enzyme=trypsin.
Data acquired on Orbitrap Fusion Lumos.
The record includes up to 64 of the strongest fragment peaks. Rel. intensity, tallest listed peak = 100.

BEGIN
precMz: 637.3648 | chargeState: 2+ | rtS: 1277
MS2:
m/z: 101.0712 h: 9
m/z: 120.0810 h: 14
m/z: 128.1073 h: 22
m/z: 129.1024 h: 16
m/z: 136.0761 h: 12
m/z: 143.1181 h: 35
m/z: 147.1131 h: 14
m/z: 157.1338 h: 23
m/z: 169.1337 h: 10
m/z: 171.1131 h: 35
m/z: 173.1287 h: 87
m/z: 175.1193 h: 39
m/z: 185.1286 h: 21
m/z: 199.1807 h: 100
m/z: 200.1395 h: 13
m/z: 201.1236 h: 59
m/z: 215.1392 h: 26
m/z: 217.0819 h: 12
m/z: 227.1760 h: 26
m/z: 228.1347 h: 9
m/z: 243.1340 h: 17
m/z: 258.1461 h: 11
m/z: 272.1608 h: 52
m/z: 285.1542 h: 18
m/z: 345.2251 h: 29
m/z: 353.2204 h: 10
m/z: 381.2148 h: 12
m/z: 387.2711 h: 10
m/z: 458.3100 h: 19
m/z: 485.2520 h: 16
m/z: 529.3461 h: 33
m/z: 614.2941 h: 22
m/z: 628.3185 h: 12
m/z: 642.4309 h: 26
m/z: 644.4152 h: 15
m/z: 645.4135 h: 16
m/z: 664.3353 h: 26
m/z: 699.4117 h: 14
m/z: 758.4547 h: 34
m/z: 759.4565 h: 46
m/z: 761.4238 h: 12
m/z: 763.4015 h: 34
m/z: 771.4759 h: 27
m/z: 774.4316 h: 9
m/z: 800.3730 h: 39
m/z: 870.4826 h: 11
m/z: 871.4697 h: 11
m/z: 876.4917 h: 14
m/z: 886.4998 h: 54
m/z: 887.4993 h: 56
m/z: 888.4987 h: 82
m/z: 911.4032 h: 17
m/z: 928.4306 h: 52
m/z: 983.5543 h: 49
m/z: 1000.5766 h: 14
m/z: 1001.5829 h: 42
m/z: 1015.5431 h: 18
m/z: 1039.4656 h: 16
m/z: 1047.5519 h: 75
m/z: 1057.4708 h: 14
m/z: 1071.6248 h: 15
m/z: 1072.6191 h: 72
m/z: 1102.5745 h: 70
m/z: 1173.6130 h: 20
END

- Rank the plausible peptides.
    LIGNLVM[Oxidation]EQLK (confidence 99%)

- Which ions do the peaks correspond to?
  [(147.1131, "y1"), (664.3353, "y5"), (763.4015, "y6"), (876.4917, "y7"), (1047.5519, "y9"), (227.1760, "b2"), (129.1024, "y1-18"), (983.5543, "y9-64"), (381.2148, "b4-17"), (199.1807, "a2"), (101.0712, "Imm-Q")]
Probable co-eluting peptide: VASEDELAIGLR, charge 2, m/z 636.84; its peaks: b2 171.1131, y1 175.1193, b3 258.1461, y3 345.2251, y4 458.3100, y5 529.3461, y6 642.4309, y7 771.4759, y8 886.4998, y9 1015.5431, y10 1102.5745, y11 1173.6130